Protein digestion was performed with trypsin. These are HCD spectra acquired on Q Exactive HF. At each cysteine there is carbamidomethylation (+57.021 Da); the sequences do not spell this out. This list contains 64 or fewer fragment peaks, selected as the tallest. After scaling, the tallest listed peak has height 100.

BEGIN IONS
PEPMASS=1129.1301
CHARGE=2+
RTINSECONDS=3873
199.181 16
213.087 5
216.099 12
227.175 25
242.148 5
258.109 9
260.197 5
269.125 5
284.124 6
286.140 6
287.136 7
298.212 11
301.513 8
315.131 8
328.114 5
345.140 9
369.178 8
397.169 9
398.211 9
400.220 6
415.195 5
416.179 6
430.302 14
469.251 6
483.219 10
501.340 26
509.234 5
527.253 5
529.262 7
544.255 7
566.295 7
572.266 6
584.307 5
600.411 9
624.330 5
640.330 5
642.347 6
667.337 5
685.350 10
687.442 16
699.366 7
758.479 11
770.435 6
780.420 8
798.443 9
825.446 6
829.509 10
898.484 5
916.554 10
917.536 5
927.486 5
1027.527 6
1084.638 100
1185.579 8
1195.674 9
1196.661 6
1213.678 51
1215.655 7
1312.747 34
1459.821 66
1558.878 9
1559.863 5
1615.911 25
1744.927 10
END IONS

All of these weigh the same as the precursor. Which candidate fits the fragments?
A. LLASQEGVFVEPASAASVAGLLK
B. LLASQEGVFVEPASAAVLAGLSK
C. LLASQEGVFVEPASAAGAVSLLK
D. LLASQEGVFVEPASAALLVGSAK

Result: A, LLASQEGVFVEPASAASVAGLLK. Matched b and y ions per candidate: 20 for A, 16 for B, 17 for C and 16 for D.

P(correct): 99%
Matched peaks:
260.197 y2
430.302 y4
501.340 y5
600.411 y6
687.442 y7
758.479 y8
829.509 y9
916.554 y10
1084.638 y12
1213.678 y13
1312.747 y14
1459.821 y15
1558.878 y16
1615.911 y17
1744.927 y18
227.175 b2
298.212 b3
642.347 b6
699.366 b7
798.443 b8
1195.674 y13-H2O
1196.661 y13-NH3
624.330 b6-H2O
780.420 b8-H2O
927.486 b9-H2O
199.181 a2
216.099 SQ internal
242.148 AGL internal
258.109 QE internal
269.125 ASQ-H2O internal
286.140 EGV internal
287.136 ASQ internal
315.131 QEG internal
345.140 SQE internal
400.220 LASQ internal
416.179 ASQE internal